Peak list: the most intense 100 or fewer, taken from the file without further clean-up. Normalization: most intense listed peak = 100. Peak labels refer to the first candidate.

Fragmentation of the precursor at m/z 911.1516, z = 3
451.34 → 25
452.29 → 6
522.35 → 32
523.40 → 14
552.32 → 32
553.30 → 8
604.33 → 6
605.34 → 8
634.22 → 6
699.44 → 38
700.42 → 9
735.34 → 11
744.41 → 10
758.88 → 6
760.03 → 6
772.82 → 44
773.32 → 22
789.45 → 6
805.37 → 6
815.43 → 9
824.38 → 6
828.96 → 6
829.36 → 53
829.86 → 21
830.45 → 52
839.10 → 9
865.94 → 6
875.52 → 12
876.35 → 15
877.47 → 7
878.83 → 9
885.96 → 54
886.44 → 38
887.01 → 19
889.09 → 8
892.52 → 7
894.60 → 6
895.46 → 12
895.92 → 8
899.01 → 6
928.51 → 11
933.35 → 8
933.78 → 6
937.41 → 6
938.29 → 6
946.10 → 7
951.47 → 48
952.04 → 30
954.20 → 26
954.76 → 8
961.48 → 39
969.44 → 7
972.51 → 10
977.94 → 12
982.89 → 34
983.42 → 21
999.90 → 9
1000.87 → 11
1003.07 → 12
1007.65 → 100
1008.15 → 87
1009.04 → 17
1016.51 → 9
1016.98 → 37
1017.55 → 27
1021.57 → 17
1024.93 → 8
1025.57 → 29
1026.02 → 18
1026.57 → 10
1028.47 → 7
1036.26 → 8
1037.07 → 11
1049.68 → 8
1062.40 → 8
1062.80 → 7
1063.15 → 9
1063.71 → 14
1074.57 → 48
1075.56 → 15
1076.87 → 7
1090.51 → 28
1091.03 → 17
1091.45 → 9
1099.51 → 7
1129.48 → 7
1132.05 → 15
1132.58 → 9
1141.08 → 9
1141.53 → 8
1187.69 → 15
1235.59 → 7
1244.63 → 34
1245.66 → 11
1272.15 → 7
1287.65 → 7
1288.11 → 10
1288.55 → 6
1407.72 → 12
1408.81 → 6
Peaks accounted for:
- y1 +K[TMTpro], 451.34
- y2 +T, 552.32
- y3 +F, 699.44
- y4 +M, 830.45
- y5 +M, 961.48
- y6 +L, 1074.57
- y7 +L, 1187.69
- y9++ +YH, 744.41
- y13++, 928.51
- y17++, 1049.68
- b3 +[TMTpro]-SLE, 634.22
- b6 +GGG, 805.37
- b8 +AG, 933.35
- b10 +PV, 1129.48
- b11 +D, 1244.63
- b12 +Y, 1407.72
- b13++ +H, 772.82
- b14++ +L, 829.36
- b15++ +L, 885.96
- b16++ +M, 951.47
- b17++ +M, 1016.98
- b18++ +F, 1090.51
- b19++ +T, 1141.08
- b17-H2O++, 1008.15
- b19-H2O++, 1132.05
- y1 iso1, 452.29
- y2 iso1, 553.30
- y3 iso1, 700.42
- y6 iso1, 1075.56
- b11 iso1, 1245.66
- b12 iso1, 1408.81
Peptide matches:
1) [TMTpro]-SLEGGGAGPVDYHLLMMFTK[TMTpro] | 99%
Mods: a TMTpro tag on the N-terminus and a TMTpro tag on K20
Theoretical neutral mass: 2730.4370 Da
Precursor error: -1.5 ppm
Observed mass: 2730.433 Da
Stretches of unproven order: S1-E3, P9-V10

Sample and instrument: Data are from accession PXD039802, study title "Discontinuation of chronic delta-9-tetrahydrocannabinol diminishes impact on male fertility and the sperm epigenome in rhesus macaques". Sample source (organism): Macaca mulatta. Sample details: run type: fraction series; material: seminal fluid; mixed conditions: pre-THC, moderate THC, heavy THC and post-discontinuation samples plus pooled reference. Digestion of the proteins employed trypsin. Spectrometer: Orbitrap Fusion. MS2 resolution: low (0.5 m/z tolerance).